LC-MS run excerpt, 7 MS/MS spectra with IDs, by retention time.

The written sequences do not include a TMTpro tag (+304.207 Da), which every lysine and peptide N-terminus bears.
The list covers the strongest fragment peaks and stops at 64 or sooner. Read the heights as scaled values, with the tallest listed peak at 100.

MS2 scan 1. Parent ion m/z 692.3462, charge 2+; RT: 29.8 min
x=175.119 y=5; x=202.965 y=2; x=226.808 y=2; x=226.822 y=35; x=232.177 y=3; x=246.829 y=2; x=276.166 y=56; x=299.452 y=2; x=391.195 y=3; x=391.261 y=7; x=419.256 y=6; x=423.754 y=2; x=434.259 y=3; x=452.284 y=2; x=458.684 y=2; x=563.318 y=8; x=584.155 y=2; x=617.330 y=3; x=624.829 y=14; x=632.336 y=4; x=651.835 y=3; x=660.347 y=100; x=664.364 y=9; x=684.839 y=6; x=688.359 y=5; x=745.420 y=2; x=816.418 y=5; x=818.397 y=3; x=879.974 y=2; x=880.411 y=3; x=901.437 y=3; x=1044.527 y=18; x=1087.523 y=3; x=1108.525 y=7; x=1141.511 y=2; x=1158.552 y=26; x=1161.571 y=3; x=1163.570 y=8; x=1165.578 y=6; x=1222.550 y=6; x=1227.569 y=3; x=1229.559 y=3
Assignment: NM[Oxidation]GEQIDTR [confident, 99%]
Fragment ions:
x=175.119 y=5 [y1]; x=202.965 y=2 [none]; x=226.808 y=2 [none]; x=226.822 y=35 [none]; x=232.177 y=3 [none]; x=246.829 y=2 [none]; x=276.166 y=56 [y2]; x=299.452 y=2 [none]; x=391.195 y=3 [y3]; x=391.261 y=7 [a1]; x=419.256 y=6 [b1]; x=423.754 y=2 [none]; x=434.259 y=3 [none]; x=452.284 y=2 [none]; x=458.684 y=2 [none]; x=563.318 y=8 [none]; x=584.155 y=2 [none]; x=617.330 y=3 [none]; x=624.829 y=14 [none]; x=632.336 y=4 [y5]; x=651.835 y=3 [none]; x=660.347 y=100 [prec-CH4SO²⁺]; x=664.364 y=9 [none]; x=684.839 y=6 [none]; x=688.359 y=5 [b4-CH4SO]; x=745.420 y=2 [none]; x=816.418 y=5 [b5-CH4SO]; x=818.397 y=3 [y7]; x=879.974 y=2 [none]; x=880.411 y=3 [b5]; x=901.437 y=3 [y8-CH4SO]; x=1044.527 y=18 [b7-CH4SO]; x=1087.523 y=3 [none]; x=1108.525 y=7 [b7]; x=1141.511 y=2 [none]; x=1158.552 y=26 [none]; x=1161.571 y=3 [none]; x=1163.570 y=8 [none]; x=1165.578 y=6 [none]; x=1222.550 y=6 [none]; x=1227.569 y=3 [none]; x=1229.559 y=3 [none]

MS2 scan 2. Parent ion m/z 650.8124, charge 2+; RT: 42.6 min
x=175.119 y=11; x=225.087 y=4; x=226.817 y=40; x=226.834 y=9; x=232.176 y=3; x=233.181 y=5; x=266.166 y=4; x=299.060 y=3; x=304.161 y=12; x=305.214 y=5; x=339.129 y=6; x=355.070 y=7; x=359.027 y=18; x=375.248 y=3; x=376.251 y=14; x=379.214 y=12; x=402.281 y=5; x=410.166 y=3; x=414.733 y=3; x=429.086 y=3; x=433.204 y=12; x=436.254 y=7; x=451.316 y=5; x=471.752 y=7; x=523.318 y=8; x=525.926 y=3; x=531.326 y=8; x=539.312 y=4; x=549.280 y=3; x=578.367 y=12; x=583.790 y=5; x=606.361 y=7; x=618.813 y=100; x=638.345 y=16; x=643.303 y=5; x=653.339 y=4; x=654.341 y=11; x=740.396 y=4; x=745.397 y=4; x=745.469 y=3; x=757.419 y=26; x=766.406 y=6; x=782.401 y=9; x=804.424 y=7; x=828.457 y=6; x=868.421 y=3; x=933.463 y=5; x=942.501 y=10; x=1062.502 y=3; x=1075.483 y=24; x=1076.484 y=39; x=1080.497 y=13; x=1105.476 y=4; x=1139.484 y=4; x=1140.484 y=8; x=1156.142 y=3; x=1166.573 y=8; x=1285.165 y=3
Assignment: MGIM[Oxidation]DEER [fairly confident, 90%]
Fragment ions:
x=175.119 y=11 [y1]; x=225.087 y=4 [none]; x=226.817 y=40 [none]; x=226.834 y=9 [none]; x=232.176 y=3 [none]; x=233.181 y=5 [none]; x=266.166 y=4 [none]; x=299.060 y=3 [none]; x=304.161 y=12 [y2]; x=305.214 y=5 [intact tag]; x=339.129 y=6 [y5-H2O²⁺]; x=355.070 y=7 [none]; x=359.027 y=18 [none]; x=375.248 y=3 [none]; x=376.251 y=14 [none]; x=379.214 y=12 [none]; x=402.281 y=5 [none]; x=410.166 y=3 [none]; x=414.733 y=3 [none]; x=429.086 y=3 [none]; x=433.204 y=12 [y3]; x=436.254 y=7 [b1]; x=451.316 y=5 [none]; x=471.752 y=7 [none]; x=523.318 y=8 [none]; x=525.926 y=3 [none]; x=531.326 y=8 [none]; x=539.312 y=4 [none]; x=549.280 y=3 [none]; x=578.367 y=12 [a3]; x=583.790 y=5 [none]; x=606.361 y=7 [b3]; x=618.813 y=100 [prec-CH4SO²⁺]; x=638.345 y=16 [none]; x=643.303 y=5 [none]; x=653.339 y=4 [none]; x=654.341 y=11 [none]; x=740.396 y=4 [none]; x=745.397 y=4 [none]; x=745.469 y=3 [none]; x=757.419 y=26 [none]; x=766.406 y=6 [none]; x=782.401 y=9 [none]; x=804.424 y=7 [b5-CH4SO]; x=828.457 y=6 [none]; x=868.421 y=3 [b5]; x=933.463 y=5 [b6-CH4SO]; x=942.501 y=10 [none]; x=1062.502 y=3 [b7-CH4SO]; x=1075.483 y=24 [none]; x=1076.484 y=39 [none]; x=1080.497 y=13 [none]; x=1105.476 y=4 [none]; x=1139.484 y=4 [none]; x=1140.484 y=8 [none]; x=1156.142 y=3 [none]; x=1166.573 y=8 [none]; x=1285.165 y=3 [none]

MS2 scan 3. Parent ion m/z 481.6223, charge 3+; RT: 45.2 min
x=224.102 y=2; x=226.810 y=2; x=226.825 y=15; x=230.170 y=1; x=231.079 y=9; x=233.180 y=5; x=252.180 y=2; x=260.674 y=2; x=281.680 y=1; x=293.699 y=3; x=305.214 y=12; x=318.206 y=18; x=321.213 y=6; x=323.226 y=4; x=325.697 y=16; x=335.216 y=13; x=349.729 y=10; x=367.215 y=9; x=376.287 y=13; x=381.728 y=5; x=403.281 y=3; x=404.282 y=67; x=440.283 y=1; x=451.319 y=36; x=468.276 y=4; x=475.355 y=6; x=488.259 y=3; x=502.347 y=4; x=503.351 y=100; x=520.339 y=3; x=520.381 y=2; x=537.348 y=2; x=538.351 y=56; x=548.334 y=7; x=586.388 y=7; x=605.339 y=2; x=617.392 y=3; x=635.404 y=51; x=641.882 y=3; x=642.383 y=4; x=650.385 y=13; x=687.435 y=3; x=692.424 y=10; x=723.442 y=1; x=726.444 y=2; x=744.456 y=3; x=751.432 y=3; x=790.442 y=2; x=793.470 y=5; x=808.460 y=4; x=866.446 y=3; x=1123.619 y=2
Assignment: VVM[Oxidation]TGPSK [confident, 99%]
Fragment ions:
x=224.102 y=2 [none]; x=226.810 y=2 [none]; x=226.825 y=15 [none]; x=230.170 y=1 [none]; x=231.079 y=9 [none]; x=233.180 y=5 [none]; x=252.180 y=2 [none]; x=260.674 y=2 [y2-H2O²⁺]; x=281.680 y=1 [none]; x=293.699 y=3 [none]; x=305.214 y=12 [intact tag]; x=318.206 y=18 [y3²⁺]; x=321.213 y=6 [none]; x=323.226 y=4 [none]; x=325.697 y=16 [none]; x=335.216 y=13 [none]; x=349.729 y=10 [none]; x=367.215 y=9 [none]; x=376.287 y=13 [a1]; x=381.728 y=5 [none]; x=403.281 y=3 [none]; x=404.282 y=67 [b1]; x=440.283 y=1 [none]; x=451.319 y=36 [y1]; x=468.276 y=4 [none]; x=475.355 y=6 [a2]; x=488.259 y=3 [none]; x=502.347 y=4 [none]; x=503.351 y=100 [b2]; x=520.339 y=3 [y2-H2O]; x=520.381 y=2 [none]; x=537.348 y=2 [none]; x=538.351 y=56 [y2]; x=548.334 y=7 [none]; x=586.388 y=7 [b3-CH4SO]; x=605.339 y=2 [none]; x=617.392 y=3 [y3-H2O]; x=635.404 y=51 [y3]; x=641.882 y=3 [none]; x=642.383 y=4 [none]; x=650.385 y=13 [b3]; x=687.435 y=3 [b4-CH4SO]; x=692.424 y=10 [y4]; x=723.442 y=1 [a4]; x=726.444 y=2 [none]; x=744.456 y=3 [b5-CH4SO]; x=751.432 y=3 [b4]; x=790.442 y=2 [b5-H2O]; x=793.470 y=5 [y5]; x=808.460 y=4 [b5]; x=866.446 y=3 [none]; x=1123.619 y=2 [none]

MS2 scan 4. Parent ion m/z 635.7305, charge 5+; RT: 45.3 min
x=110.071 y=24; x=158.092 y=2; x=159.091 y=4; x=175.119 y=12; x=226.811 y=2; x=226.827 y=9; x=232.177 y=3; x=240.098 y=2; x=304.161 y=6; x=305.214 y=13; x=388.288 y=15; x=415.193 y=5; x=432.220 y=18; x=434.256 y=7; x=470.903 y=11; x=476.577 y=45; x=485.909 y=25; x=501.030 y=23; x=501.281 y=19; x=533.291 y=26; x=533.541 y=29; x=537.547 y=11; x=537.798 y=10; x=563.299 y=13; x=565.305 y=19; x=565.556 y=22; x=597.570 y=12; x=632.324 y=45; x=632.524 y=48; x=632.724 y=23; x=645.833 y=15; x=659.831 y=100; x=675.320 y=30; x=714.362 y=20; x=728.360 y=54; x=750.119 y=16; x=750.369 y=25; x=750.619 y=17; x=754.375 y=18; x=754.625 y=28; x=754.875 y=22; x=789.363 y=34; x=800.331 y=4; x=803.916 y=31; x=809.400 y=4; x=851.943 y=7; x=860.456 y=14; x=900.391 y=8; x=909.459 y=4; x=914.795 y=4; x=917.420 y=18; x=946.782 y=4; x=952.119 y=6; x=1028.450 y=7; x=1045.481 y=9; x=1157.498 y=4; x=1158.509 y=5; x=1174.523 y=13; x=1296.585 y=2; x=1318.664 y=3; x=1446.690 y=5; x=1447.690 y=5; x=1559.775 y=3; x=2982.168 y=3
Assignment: EELERENNHLKEQQNGWQER [confident, 99%]
Fragment ions:
x=110.071 y=24 [imm(H)]; x=158.092 y=2 [y1-NH3]; x=159.091 y=4 [imm(W)]; x=175.119 y=12 [y1]; x=226.811 y=2 [none]; x=226.827 y=9 [none]; x=232.177 y=3 [none]; x=240.098 y=2 [none]; x=304.161 y=6 [y2]; x=305.214 y=13 [intact tag]; x=388.288 y=15 [none]; x=415.193 y=5 [y3-NH3]; x=432.220 y=18 [y3]; x=434.256 y=7 [b1]; x=470.903 y=11 [none]; x=476.577 y=45 [none]; x=485.909 y=25 [b9³⁺]; x=501.030 y=23 [none]; x=501.281 y=19 [none]; x=533.291 y=26 [none]; x=533.541 y=29 [none]; x=537.547 y=11 [none]; x=537.798 y=10 [none]; x=563.299 y=13 [b2]; x=565.305 y=19 [none]; x=565.556 y=22 [none]; x=597.570 y=12 [none]; x=632.324 y=45 [prec-NH3⁵⁺]; x=632.524 y=48 [prec-NH3⁵⁺ iso1]; x=632.724 y=23 [prec-NH3⁵⁺ iso2]; x=645.833 y=15 [none]; x=659.831 y=100 [b8²⁺]; x=675.320 y=30 [y5]; x=714.362 y=20 [none]; x=728.360 y=54 [b9²⁺]; x=750.119 y=16 [none]; x=750.369 y=25 [none]; x=750.619 y=17 [none]; x=754.375 y=18 [none]; x=754.625 y=28 [none]; x=754.875 y=22 [none]; x=789.363 y=34 [y6]; x=800.331 y=4 [none]; x=803.916 y=31 [y10²⁺]; x=809.400 y=4 [none]; x=851.943 y=7 [y11-NH3²⁺]; x=860.456 y=14 [y11²⁺]; x=900.391 y=8 [y7-NH3]; x=909.459 y=4 [none]; x=914.795 y=4 [none]; x=917.420 y=18 [y7]; x=946.782 y=4 [none]; x=952.119 y=6 [none]; x=1028.450 y=7 [y8-NH3]; x=1045.481 y=9 [y8]; x=1157.498 y=4 [y9-NH3]; x=1158.509 y=5 [y9-NH3 iso1]; x=1174.523 y=13 [y9]; x=1296.585 y=2 [none]; x=1318.664 y=3 [b8]; x=1446.690 y=5 [none]; x=1447.690 y=5 [none]; x=1559.775 y=3 [none]; x=2982.168 y=3 [none]

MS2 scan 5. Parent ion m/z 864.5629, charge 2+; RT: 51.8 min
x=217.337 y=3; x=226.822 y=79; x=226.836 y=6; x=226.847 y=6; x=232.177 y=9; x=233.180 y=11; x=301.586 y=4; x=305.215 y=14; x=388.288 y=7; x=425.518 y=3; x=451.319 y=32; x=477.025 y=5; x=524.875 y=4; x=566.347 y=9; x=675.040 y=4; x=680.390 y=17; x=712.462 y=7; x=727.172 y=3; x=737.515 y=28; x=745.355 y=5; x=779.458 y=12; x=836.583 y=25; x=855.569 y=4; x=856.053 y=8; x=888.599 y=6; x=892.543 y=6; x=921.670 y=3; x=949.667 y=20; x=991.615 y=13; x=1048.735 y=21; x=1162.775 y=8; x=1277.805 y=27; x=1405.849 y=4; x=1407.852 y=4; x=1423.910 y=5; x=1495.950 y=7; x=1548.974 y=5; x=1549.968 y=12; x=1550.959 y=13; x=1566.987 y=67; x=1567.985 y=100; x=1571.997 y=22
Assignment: KVLVNDK [confident, 99%]
Fragment ions:
x=217.337 y=3 [none]; x=226.822 y=79 [none]; x=226.836 y=6 [none]; x=226.847 y=6 [none]; x=232.177 y=9 [none]; x=233.180 y=11 [none]; x=301.586 y=4 [none]; x=305.215 y=14 [intact tag]; x=388.288 y=7 [none]; x=425.518 y=3 [none]; x=451.319 y=32 [y1]; x=477.025 y=5 [none]; x=524.875 y=4 [b4²⁺]; x=566.347 y=9 [y2]; x=675.040 y=4 [none]; x=680.390 y=17 [y3]; x=712.462 y=7 [none]; x=727.172 y=3 [none]; x=737.515 y=28 [b1]; x=745.355 y=5 [none]; x=779.458 y=12 [y4]; x=836.583 y=25 [b2]; x=855.569 y=4 [none]; x=856.053 y=8 [prec-NH3²⁺]; x=888.599 y=6 [none]; x=892.543 y=6 [y5]; x=921.670 y=3 [a3]; x=949.667 y=20 [b3]; x=991.615 y=13 [y6]; x=1048.735 y=21 [b4]; x=1162.775 y=8 [b5]; x=1277.805 y=27 [b6]; x=1405.849 y=4 [none]; x=1407.852 y=4 [none]; x=1423.910 y=5 [none]; x=1495.950 y=7 [none]; x=1548.974 y=5 [none]; x=1549.968 y=12 [none]; x=1550.959 y=13 [none]; x=1566.987 y=67 [none]; x=1567.985 y=100 [none]; x=1571.997 y=22 [none]

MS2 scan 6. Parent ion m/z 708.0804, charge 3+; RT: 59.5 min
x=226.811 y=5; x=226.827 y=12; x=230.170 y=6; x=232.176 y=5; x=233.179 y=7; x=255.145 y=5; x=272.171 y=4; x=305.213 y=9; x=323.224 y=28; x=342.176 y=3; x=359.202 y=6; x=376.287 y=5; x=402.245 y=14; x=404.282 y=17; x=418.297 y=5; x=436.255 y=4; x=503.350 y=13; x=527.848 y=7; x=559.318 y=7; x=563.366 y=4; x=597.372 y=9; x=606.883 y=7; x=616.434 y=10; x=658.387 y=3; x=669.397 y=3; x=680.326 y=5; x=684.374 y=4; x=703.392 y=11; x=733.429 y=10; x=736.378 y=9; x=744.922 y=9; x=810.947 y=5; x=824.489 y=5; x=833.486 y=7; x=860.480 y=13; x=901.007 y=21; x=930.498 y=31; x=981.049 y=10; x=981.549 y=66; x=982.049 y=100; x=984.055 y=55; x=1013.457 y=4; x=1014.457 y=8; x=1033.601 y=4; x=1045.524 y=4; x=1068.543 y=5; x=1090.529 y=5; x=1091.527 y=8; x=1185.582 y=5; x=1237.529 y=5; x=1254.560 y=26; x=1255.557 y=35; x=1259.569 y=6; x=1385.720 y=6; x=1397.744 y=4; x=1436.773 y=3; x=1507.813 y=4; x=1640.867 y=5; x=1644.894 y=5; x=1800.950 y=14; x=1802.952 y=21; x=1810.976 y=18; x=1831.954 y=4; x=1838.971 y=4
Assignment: KGFLASPENPQGIR [fairly confident, 90%]
Fragment ions:
x=226.811 y=5 [none]; x=226.827 y=12 [none]; x=230.170 y=6 [none]; x=232.176 y=5 [none]; x=233.179 y=7 [none]; x=255.145 y=5 [none]; x=272.171 y=4 [none]; x=305.213 y=9 [intact tag]; x=323.224 y=28 [none]; x=342.176 y=3 [none]; x=359.202 y=6 [none]; x=376.287 y=5 [none]; x=402.245 y=14 [none]; x=404.282 y=17 [none]; x=418.297 y=5 [none]; x=436.255 y=4 [none]; x=503.350 y=13 [none]; x=527.848 y=7 [b4²⁺]; x=559.318 y=7 [none]; x=563.366 y=4 [b5²⁺]; x=597.372 y=9 [none]; x=606.883 y=7 [b6²⁺]; x=616.434 y=10 [none]; x=658.387 y=3 [none]; x=669.397 y=3 [none]; x=680.326 y=5 [none]; x=684.374 y=4 [y6]; x=703.392 y=11 [none]; x=733.429 y=10 [none]; x=736.378 y=9 [none]; x=744.922 y=9 [none]; x=810.947 y=5 [none]; x=824.489 y=5 [none]; x=833.486 y=7 [none]; x=860.480 y=13 [none]; x=901.007 y=21 [none]; x=930.498 y=31 [none]; x=981.049 y=10 [none]; x=981.549 y=66 [none]; x=982.049 y=100 [none]; x=984.055 y=55 [none]; x=1013.457 y=4 [none]; x=1014.457 y=8 [none]; x=1033.601 y=4 [none]; x=1045.524 y=4 [none]; x=1068.543 y=5 [y10]; x=1090.529 y=5 [none]; x=1091.527 y=8 [none]; x=1185.582 y=5 [none]; x=1237.529 y=5 [none]; x=1254.560 y=26 [none]; x=1255.557 y=35 [none]; x=1259.569 y=6 [none]; x=1385.720 y=6 [y13]; x=1397.744 y=4 [none]; x=1436.773 y=3 [none]; x=1507.813 y=4 [none]; x=1640.867 y=5 [none]; x=1644.894 y=5 [none]; x=1800.950 y=14 [none]; x=1802.952 y=21 [none]; x=1810.976 y=18 [none]; x=1831.954 y=4 [none]; x=1838.971 y=4 [none]

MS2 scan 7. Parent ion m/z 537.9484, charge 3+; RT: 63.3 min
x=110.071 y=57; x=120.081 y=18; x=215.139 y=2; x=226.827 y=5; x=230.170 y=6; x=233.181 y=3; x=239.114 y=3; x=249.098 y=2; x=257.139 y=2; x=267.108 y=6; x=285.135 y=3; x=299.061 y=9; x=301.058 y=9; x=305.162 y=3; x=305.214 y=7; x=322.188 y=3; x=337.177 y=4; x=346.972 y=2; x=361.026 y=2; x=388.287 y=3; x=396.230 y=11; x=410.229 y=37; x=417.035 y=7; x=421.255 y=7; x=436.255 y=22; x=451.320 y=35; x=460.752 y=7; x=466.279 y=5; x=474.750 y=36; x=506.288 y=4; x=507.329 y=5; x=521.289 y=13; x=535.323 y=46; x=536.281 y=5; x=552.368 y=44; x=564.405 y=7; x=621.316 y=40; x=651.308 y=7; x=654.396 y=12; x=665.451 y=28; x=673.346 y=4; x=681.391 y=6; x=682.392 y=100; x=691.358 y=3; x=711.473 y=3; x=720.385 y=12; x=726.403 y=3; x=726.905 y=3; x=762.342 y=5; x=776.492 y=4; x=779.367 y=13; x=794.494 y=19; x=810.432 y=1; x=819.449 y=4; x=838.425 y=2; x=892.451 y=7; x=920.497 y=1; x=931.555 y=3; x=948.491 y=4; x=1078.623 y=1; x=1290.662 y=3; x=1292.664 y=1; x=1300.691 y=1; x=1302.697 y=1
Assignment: SNDVIQDDVFR [confident, 99%]
Fragment ions:
x=110.071 y=57 [none]; x=120.081 y=18 [imm(F)]; x=215.139 y=2 [none]; x=226.827 y=5 [none]; x=230.170 y=6 [none]; x=233.181 y=3 [none]; x=239.114 y=3 [none]; x=249.098 y=2 [none]; x=257.139 y=2 [none]; x=267.108 y=6 [none]; x=285.135 y=3 [none]; x=299.061 y=9 [none]; x=301.058 y=9 [none]; x=305.162 y=3 [y2-NH3]; x=305.214 y=7 [intact tag]; x=322.188 y=3 [y2]; x=337.177 y=4 [none]; x=346.972 y=2 [none]; x=361.026 y=2 [none]; x=388.287 y=3 [none]; x=396.230 y=11 [none]; x=410.229 y=37 [none]; x=417.035 y=7 [none]; x=421.255 y=7 [y3]; x=436.255 y=22 [none]; x=451.320 y=35 [none]; x=460.752 y=7 [none]; x=466.279 y=5 [none]; x=474.750 y=36 [none]; x=506.288 y=4 [b2]; x=507.329 y=5 [none]; x=521.289 y=13 [none]; x=535.323 y=46 [none]; x=536.281 y=5 [y4]; x=552.368 y=44 [none]; x=564.405 y=7 [none]; x=621.316 y=40 [b3]; x=651.308 y=7 [y5]; x=654.396 y=12 [none]; x=665.451 y=28 [none]; x=673.346 y=4 [none]; x=681.391 y=6 [none]; x=682.392 y=100 [none]; x=691.358 y=3 [none]; x=711.473 y=3 [none]; x=720.385 y=12 [b4]; x=726.403 y=3 [none]; x=726.905 y=3 [none]; x=762.342 y=5 [y6-NH3]; x=776.492 y=4 [none]; x=779.367 y=13 [y6]; x=794.494 y=19 [none]; x=810.432 y=1 [none]; x=819.449 y=4 [none]; x=838.425 y=2 [none]; x=892.451 y=7 [y7]; x=920.497 y=1 [none]; x=931.555 y=3 [none]; x=948.491 y=4 [none]; x=1078.623 y=1 [none]; x=1290.662 y=3 [none]; x=1292.664 y=1 [none]; x=1300.691 y=1 [none]; x=1302.697 y=1 [none]
Likely also present: MVFHEITK, 3+, precursor 538.32. Ions: y1 451.320, b2 535.323, y2 552.368, y3 665.451, b3 682.392, y4 794.494, b4 819.449, y5 931.555, b5 948.491, y6 1078.623

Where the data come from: The sample was digested using trypsin. These spectra were measured on Orbitrap Fusion Lumos.